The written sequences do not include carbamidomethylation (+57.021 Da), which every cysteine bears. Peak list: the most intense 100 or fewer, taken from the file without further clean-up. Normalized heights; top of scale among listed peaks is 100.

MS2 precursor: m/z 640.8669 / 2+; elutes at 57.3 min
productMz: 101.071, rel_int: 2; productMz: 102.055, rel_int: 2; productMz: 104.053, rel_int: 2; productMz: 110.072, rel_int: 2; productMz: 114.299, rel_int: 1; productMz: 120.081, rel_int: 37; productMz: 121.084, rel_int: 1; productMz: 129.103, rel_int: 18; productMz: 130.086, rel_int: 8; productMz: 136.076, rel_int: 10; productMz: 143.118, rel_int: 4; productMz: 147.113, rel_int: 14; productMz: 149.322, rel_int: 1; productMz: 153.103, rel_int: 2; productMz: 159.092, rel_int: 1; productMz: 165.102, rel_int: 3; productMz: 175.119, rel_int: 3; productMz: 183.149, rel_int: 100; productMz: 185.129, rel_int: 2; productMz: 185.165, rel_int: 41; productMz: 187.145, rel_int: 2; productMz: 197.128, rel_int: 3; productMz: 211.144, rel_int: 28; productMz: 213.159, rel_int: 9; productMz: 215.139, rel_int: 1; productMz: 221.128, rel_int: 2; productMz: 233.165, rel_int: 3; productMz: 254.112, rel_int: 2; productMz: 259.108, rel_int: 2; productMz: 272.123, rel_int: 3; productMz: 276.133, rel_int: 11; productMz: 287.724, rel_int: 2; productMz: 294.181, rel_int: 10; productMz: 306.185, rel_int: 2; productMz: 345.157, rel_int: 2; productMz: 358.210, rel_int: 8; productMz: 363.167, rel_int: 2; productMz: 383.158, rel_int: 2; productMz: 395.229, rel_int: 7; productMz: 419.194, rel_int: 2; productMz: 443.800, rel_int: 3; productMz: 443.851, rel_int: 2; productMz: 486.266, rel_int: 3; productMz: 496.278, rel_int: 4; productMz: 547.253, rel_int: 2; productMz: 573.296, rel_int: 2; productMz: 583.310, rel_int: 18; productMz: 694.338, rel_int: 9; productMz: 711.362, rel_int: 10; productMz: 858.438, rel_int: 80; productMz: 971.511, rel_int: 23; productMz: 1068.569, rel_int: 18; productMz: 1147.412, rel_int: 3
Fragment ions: y1 at 147.11; y2 at 294.18; y3 at 395.23; y4 at 496.28; y5 at 583.31; y6 at 711.36; y7 at 858.44; y8 at 971.51; y8²⁺ at 486.27; y9 at 1068.57; b2 at 213.16; y1-H2O at 129.10; y1-NH3 at 130.09; y6-NH3 at 694.34; a2 at 185.17; internal-PI-CO at 183.15; internal-VP at 197.13; internal-PI at 211.14; internal-FQ at 276.13; internal-FQS-H2O at 345.16; internal-PIF at 358.21; internal-FQS at 363.17; Q immonium at 101.07; F immonium at 120.08; F immonium iso1 at 121.08
Candidate sequences:
* IVPIFQSTTFK | 0.99
Modified residues: none; Formula: C62H97N13O16; Precursor error: +1.3 ppm; Matched intensity: 87%; Cleavages seen: 9 of 10; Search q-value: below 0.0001; Protein: Cys/Met metabolism PLP-dependent enzyme (Modular protein) (FUT82_05550, A0A0B7GZS7)

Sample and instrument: Sample details: material: cell pellet. The proteins were cleaved with trypsin. The experiment used Q Exactive as its mass spectrometer.